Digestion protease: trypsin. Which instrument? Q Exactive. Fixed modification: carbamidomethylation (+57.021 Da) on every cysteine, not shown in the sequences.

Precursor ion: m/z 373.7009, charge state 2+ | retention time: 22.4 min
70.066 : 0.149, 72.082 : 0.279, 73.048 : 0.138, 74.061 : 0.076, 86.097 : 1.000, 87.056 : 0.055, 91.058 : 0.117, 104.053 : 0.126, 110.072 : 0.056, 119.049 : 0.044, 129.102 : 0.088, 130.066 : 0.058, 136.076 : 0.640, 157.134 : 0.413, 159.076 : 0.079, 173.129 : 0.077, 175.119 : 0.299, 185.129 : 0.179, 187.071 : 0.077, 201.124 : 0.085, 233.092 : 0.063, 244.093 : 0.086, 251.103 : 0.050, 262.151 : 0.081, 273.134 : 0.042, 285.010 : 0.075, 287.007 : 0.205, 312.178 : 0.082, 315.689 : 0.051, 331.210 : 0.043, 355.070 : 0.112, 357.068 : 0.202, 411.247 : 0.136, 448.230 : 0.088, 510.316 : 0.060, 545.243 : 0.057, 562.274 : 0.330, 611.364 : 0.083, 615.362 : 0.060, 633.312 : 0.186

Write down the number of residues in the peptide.
Its length is 7 residues.

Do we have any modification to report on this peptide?
Negative.

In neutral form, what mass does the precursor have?
Subtract 1.00728 from the m/z and multiply the result by 2: 745.387 Da.

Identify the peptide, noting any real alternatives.
1) MGNLVGR (prob. 90%)

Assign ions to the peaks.
72.082: imm V, 86.097: imm L/I, 87.056: imm N, 104.053: imm M, 175.119: y1, 331.210: y3, 615.362: y6

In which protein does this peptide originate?
AIM24 family protein (FRAAL4342, Q0RHP1), residues 187 to 193.